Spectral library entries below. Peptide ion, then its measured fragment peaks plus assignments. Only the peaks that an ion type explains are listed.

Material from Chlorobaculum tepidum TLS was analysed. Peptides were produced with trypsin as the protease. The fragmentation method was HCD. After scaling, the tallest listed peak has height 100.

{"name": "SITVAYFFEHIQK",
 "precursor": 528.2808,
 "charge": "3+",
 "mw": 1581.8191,
 "peakList": [[201.123, 100, "b2"], [207.112, 31, "internal AY-CO"], [235.108, 19, "internal AY"], [251.150, 10, "internal HI"], [258.144, 11, "y2-NH3"], [272.160, 32, "internal TVA"], [275.171, 11, "y2"], [284.160, 11, "b3-H2O"], [302.170, 10, "b3"], [414.176, 10, "internal FEH"], [474.750, 16, "y7^2+"], [525.314, 22, "y4"], [556.281, 13, "y8^2+"], [561.245, 14, "internal FFEH"], [591.801, 13, "y9^2+"], [654.356, 15, "y5"], [801.425, 50, "y6"], [948.493, 49, "y7"], [1111.555, 32, "y8"], [1182.595, 62, "y9"]]}
Match probability: 99%